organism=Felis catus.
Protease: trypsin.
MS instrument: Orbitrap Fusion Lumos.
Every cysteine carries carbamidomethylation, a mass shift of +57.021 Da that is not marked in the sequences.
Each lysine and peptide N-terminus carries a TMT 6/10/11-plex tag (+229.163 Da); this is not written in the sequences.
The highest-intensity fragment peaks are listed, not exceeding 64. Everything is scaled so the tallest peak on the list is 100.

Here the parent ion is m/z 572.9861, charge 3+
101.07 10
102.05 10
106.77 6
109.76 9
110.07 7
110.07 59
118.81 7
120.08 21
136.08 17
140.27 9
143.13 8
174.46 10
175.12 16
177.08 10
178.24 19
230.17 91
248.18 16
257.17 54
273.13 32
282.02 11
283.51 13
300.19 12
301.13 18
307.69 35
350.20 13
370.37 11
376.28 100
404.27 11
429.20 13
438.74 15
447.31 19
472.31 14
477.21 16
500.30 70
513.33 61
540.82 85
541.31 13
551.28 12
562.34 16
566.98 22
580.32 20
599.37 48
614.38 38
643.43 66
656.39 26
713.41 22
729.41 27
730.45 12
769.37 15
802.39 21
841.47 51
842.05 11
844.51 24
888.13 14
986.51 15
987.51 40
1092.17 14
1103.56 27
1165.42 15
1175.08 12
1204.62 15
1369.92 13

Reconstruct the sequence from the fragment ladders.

Neutral mass 1715.936 Da (precursor m/z 572.9861, 3+).

y series, read from the C-terminus, beginning at water plus a proton (19.018):
y1 376.28: +357.26 = K(+229.16)
y2 513.33: +137.05 = H
y3 614.38: +101.05 = T
y4 729.41: +115.03 = D
Going from the last y ion to the whole peptide (MH+): 987.53 = a gap of unknown composition

The b series is read from the N-terminus and starts from a proton (1.007):
b(n) 500.30: +499.29 = a gap consistent with N + R, after taking off the terminal +229.16
b(n) 599.37: +99.07 = V
b(n) 656.39: +57.02 = G
b(n) 713.41: +57.02 = G
b(n) 841.47: +128.06 = Q
b(n) 1103.56: +262.09 = a gap consistent with D + F, or M + M
Step from the final b ion to the whole peptide (MH+ - H2O): 595.37 = a gap of unknown composition

Across the two ladders, b 841.47 to the complement of y 729.41: 147.07 = F

That gives [499.29]VGGQFDTHK; these steps do not settle the rest.

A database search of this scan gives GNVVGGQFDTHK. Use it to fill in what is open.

- (tmt)-GNV: calculated 499.296, observed 499.29
Its calculated mass is 1715.936 Da, and the precursor gives 1715.936.

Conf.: 99%
Assigned peaks: 101.07 Q immonium, 110.07 H immonium, 120.08 F immonium, 230.17 cleaved tag, 257.17 y2(2+), 307.69 y3(2+), 376.28 y1, 438.74 y5(2+), 472.31 a3, 500.30 b3, 513.33 y2, 551.28 y8-NH3(2+), 566.98 parent-H2O(3+), 599.37 b4, 614.38 y3, 656.39 b5, 713.41 b6, 729.41 y4, 841.47 b7, 987.51 y6-NH3, 1103.56 b9